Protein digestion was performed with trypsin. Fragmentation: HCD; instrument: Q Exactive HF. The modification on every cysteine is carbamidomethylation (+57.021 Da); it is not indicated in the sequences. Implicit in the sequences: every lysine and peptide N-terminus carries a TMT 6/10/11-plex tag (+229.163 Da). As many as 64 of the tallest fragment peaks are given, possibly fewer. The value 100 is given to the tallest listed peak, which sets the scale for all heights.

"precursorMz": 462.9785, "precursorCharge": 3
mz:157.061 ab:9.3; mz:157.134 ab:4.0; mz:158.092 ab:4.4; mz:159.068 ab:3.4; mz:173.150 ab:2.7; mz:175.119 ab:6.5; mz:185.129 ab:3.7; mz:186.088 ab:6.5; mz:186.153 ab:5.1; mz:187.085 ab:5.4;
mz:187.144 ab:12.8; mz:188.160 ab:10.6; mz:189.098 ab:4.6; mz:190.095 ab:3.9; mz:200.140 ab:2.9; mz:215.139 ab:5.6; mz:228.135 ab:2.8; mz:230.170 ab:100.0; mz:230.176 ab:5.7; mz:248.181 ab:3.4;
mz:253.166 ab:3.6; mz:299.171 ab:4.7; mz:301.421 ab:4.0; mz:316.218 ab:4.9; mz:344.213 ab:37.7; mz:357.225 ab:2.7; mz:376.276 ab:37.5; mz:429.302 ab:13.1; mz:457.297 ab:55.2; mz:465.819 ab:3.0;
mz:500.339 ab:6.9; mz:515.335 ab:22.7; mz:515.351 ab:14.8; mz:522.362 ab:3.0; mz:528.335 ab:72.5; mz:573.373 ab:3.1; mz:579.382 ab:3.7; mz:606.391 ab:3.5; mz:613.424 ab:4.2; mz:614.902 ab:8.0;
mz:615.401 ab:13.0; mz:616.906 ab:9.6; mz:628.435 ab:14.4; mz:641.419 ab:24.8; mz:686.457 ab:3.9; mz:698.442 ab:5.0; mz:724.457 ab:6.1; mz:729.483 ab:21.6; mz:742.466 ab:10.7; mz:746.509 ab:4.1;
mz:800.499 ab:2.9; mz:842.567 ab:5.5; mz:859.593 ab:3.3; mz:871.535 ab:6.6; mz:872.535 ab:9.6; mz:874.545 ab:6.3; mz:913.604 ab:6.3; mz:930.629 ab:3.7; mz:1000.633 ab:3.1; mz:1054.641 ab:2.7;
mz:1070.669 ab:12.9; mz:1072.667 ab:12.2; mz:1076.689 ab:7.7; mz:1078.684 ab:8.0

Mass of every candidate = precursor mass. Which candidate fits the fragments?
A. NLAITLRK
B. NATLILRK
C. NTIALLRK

Answer: A (NLAITLRK).

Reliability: confident, 99%
Fragment matches:
157.134  internal LA-CO
185.129  internal LA
187.144  internal IT-CO
215.139  internal IT
230.170  whole tag
316.218  a1
344.213  b1
376.276  y1
429.302  a2
457.297  b2
465.819  y6²⁺
500.339  a3
515.351  y2-NH3
522.362  y7²⁺
528.335  b3
613.424  a4
628.435  y3-NH3
641.419  b4
724.457  b5-H2O
729.483  y4-NH3
742.466  b5
746.509  y4
842.567  y5-NH3
859.593  y5
913.604  y6-NH3
930.629  y6